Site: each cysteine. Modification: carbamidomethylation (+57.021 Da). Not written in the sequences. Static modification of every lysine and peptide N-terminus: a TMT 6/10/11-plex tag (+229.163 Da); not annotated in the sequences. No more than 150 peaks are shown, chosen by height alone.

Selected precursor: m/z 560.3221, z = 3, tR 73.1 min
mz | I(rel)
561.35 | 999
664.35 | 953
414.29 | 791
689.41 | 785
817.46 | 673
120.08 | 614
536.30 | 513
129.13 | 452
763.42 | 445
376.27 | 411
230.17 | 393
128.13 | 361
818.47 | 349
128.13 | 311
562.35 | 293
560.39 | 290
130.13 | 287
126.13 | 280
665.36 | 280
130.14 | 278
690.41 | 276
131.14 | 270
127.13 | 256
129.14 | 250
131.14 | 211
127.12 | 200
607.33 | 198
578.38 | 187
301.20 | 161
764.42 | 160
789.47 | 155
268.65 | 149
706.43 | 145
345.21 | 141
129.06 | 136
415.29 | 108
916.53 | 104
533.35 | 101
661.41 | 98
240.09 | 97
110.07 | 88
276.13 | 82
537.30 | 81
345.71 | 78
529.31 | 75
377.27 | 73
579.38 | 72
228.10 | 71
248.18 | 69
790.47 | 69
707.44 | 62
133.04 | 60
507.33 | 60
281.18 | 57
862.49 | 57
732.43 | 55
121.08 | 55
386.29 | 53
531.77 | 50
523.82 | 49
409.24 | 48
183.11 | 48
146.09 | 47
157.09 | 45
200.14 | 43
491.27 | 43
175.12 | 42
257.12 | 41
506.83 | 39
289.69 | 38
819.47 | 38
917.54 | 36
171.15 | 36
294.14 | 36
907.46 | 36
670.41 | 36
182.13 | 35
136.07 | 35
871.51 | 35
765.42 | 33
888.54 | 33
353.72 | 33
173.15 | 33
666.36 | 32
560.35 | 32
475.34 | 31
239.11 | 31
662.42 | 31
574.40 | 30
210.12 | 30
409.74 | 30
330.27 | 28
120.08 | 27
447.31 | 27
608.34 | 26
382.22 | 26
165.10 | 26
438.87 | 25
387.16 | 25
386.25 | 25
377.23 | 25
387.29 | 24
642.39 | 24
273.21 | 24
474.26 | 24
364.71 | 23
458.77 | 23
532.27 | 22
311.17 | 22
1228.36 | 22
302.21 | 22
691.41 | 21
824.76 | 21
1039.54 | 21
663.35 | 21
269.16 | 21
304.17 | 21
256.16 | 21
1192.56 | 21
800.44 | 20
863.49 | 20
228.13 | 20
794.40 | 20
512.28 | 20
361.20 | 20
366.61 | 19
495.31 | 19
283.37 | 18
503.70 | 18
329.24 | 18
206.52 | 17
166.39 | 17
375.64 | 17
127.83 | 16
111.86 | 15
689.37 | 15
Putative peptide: ALFQQVVGACK (confident, 99%)
Molecular formula: C70[13C]8H129N17[15N]2O19S | Monoisotopic mass: 1677.9642 Da | Mass error: -11.7 ppm | Explained intensity: 73% | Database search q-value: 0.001 | Source protein: Dedicator of cytokinesis protein 3 (Dock3, Q8CIQ7) | Position in protein: 1808-1818 | Organism: Mus musculus
Fragment annotation: y1 376.27, y2 536.30, y2++ 268.65, y3 607.33, y3++ 304.17, y4 664.35, y5 763.42, y5++ 382.22, y6 862.49, b1 301.20, b2 414.29, b4 689.41, b5 817.46, b6 916.53, b5-NH3 800.44, a1 273.21, a2 386.29, a3 533.35, a4 661.41, a5 789.47, a6 888.54, internal GA 129.06, internal VG 157.09, internal QV-CO 200.14, internal QV 228.13, internal VVG 256.16, internal QQ 257.12, internal FQ 276.13, immonium F 120.08, immonium C(cam) 133.04, cleaved tag 230.17, reporter 126.13, reporter 127.12, reporter 127.13, reporter 128.13, reporter 128.13, reporter 129.13, reporter 129.14, reporter 130.13, reporter 130.14, reporter 131.14, reporter 131.14, immonium F M+1 121.08, y2++ M+1 269.16, b1 M+1 302.21, y1 M+1 377.27, a2 M+1 387.29, b2 M+1 415.29, y2 M+1 537.30, y3 M+1 608.34, a4 M+1 662.42, y4 M+1 665.36, y4 M+2 666.36, b4 M+1 690.41, b4 M+2 691.41, y5 M+1 764.42, y5 M+2 765.42, a5 M+1 790.47, b5 M+1 818.47, b5 M+2 819.47, y6 M+1 863.49, b6 M+1 917.54

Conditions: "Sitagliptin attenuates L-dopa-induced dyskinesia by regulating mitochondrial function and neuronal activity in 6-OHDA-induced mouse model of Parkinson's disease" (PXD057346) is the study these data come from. The sample was taken from Mus musculus. Conditions of this sample: run type: fraction series; material: striatum; mixed conditions: vehicle + L-dopa and sitagliptin + L-dopa; fraction: fraction 07. Proteins were digested with trypsin. Recorded with HCD fragmentation (instrument: Orbitrap Exploris 240).